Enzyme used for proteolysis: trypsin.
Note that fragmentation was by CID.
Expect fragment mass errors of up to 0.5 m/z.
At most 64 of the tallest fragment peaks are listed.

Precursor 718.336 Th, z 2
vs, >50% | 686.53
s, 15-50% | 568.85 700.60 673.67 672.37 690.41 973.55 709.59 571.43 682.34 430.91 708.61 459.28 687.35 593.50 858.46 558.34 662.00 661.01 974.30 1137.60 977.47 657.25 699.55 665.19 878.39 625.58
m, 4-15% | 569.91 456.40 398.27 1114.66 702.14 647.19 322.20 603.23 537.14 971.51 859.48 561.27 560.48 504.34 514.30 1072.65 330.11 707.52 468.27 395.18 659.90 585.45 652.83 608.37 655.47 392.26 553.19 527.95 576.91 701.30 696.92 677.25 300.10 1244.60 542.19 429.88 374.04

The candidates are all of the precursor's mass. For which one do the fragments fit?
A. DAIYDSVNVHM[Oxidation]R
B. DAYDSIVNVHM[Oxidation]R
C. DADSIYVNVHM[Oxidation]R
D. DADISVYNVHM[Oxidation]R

A
The number of matched b and y ions is 15 for A, 11 for B, 10 for C and 9 for D.

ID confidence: 0.99
Assigned peaks: 568.85 = y9++; 672.37 = y5; 973.55 = y8; 709.59 = prec-H2O++; 459.28 = y3; 858.46 = y7; 558.34 = y4; 661.01 = y11++; 977.47 = b9; 878.39 = b8; 625.58 = y10++; 1114.66 = b10; 322.20 = y2; 859.48 = y7 M+1; 300.10 = b3; 1244.60 = b11-NH3; 429.88 = y7++